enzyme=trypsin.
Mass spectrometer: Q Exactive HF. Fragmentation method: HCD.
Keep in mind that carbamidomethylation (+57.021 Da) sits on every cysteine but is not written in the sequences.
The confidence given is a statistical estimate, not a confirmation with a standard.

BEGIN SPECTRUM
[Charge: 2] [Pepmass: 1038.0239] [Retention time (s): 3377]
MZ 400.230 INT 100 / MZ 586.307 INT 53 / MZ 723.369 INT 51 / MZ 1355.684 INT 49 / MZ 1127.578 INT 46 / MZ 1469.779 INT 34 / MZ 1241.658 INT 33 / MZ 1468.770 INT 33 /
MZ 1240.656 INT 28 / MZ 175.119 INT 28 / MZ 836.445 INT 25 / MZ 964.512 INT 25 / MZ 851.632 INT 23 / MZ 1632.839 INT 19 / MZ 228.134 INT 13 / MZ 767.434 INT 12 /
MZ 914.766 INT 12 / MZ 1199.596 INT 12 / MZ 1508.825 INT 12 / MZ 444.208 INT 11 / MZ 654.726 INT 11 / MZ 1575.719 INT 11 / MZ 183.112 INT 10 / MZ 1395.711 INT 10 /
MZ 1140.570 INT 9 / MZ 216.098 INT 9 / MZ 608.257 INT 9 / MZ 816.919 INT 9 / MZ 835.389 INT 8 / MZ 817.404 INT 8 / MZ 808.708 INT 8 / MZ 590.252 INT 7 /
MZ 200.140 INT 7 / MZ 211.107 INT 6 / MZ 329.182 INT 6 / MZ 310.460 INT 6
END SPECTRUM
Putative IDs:
- LNTDYLDLYQLHWPQR, 99%
Calculated mass: 2074.0272 Da; Mass error: +2.9 ppm; Bonds covered: 13 of 15; Precursor neutral mass: 2074.033 Da
Annotated peaks:
y1+ 175.119
y3+ 400.230
y4+ 586.307
y5+ 723.369
y6+ 836.445
y7+ 964.512
y8+ 1127.578
y9+ 1240.656
y10+ 1355.684
y11+ 1468.770
b2+ 228.134
b3+ 329.182
b4+ 444.208
b7+ 835.389
b2-NH3+ 211.107
b5-NH3+ 590.252
a2+ 200.140
int NT 216.098
y9+ 13C 1241.658
y11+ 13C 1469.779